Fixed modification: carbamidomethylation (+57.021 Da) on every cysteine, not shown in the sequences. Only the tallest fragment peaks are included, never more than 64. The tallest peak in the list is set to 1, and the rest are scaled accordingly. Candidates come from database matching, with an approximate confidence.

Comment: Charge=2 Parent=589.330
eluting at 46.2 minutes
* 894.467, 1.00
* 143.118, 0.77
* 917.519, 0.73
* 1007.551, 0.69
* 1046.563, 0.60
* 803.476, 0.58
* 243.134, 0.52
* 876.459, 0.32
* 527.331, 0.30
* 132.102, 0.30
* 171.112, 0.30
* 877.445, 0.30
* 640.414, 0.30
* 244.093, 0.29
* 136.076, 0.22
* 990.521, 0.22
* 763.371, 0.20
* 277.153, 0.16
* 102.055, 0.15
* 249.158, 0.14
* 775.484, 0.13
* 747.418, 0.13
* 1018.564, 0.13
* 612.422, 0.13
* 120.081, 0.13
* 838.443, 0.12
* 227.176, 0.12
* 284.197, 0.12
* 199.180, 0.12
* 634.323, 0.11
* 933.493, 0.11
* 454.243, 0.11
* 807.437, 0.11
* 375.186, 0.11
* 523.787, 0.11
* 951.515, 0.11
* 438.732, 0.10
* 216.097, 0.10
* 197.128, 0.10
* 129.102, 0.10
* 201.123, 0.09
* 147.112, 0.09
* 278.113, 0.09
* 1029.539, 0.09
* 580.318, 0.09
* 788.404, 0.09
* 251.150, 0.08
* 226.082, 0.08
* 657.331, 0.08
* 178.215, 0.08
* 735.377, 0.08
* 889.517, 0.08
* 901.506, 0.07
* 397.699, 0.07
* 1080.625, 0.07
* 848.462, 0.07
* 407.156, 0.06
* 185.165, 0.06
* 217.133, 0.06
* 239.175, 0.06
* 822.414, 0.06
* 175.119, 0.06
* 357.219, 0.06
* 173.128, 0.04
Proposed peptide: GLISRIYNEL - very strong, 99%
Modified residues: none
Molecular formula: C53H88N14O16
Calculated monoisotopic mass: 1176.6503 Da
Bond coverage: 8 of 9
Specificity: one end was not made by the enzyme
Peak annotations:
ion	m/z
immonium E	102.06
y1	132.10
immonium Y	136.08
a2	143.12
b2	171.11
internal IS-CO	173.13
internal LI-CO	199.18
internal IS	201.12
internal NE-CO	216.10
internal NE-H2O	226.08
internal LI	227.18
y2-H2O	243.13
internal NE	244.09
internal IY-CO	249.16
internal IY	277.15
internal YN	278.11
b3	284.20
internal ISR	357.22
y3	375.19
internal YNE	407.16
y7-H2O++	438.73
b9++	523.79
b5	527.33
a6	612.42
b6	640.41
a7	775.48
b7	803.48
y6	807.44
y7-H2O	876.46
y7-NH3	877.45
a8	889.52
y7	894.47
b8	917.52
y8-NH3	990.52
y8	1007.55
a9	1018.56
b9-NH3	1029.54
b9	1046.56

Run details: The sample: run type: standard; material: synthetic tryptic peptide pool. The instrument in this experiment was Orbitrap Fusion ETD; ions were fragmented by HCD. Origin: chemical peptide synthesis.